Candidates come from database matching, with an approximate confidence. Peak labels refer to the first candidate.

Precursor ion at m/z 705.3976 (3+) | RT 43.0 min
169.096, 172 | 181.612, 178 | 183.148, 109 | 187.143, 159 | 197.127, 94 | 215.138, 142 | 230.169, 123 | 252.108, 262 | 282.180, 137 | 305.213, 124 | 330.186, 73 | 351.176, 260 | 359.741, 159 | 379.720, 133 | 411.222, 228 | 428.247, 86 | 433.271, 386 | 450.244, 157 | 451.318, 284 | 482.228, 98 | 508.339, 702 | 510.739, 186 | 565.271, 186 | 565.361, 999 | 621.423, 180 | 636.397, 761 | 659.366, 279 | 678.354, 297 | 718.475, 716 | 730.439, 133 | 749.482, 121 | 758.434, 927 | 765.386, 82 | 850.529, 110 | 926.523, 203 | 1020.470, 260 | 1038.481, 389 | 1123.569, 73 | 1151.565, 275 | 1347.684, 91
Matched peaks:
| m/z | ion |
|---|---|
| 187.143 | int IT-CO |
| 197.127 | int IT-H2O |
| 215.138 | int IT |
| 252.108 | b2 |
| 305.213 | tag ion |
| 351.176 | b3 |
| 450.244 | b4 |
| 451.318 | y1 |
| 482.228 | b9-H2O++ |
| 508.339 | y2 |
| 510.739 | b10-H2O++ |
| 565.271 | b5 |
| 565.361 | y3 |
| 636.397 | y4 |
| 678.354 | b6 |
| 749.482 | y5 |
| 765.386 | b7 |
| 850.529 | y6 |
| 1020.470 | b10-H2O |
| 1038.481 | b10 |
| 1123.569 | a11 |
| 1151.565 | b11 |
| 1347.684 | b13-H2O |
Best match: NHVVDISESGLITIAGGK[+304.2071] (99%)
Molecular formula: C86[13C]7H157N23[15N]2O30
Theoretical neutral mass: 2113.1704 Da
Explained intensity: 59%
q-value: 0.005
Source protein: Glycerol-3-phosphate dehydrogenase, mitochondrial (GPD2, P43304)
Location: 419-436
Taxon: Homo sapiens
Measured neutral mass: 2113.171 Da

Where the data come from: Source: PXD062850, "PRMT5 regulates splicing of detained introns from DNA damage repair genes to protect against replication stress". The sample under study is from Homo sapiens. Recorded for this sample: material: Merkel cell carcinoma cells. Digested with trypsin. How were the spectra acquired? On Orbitrap Eclipse, using HCD.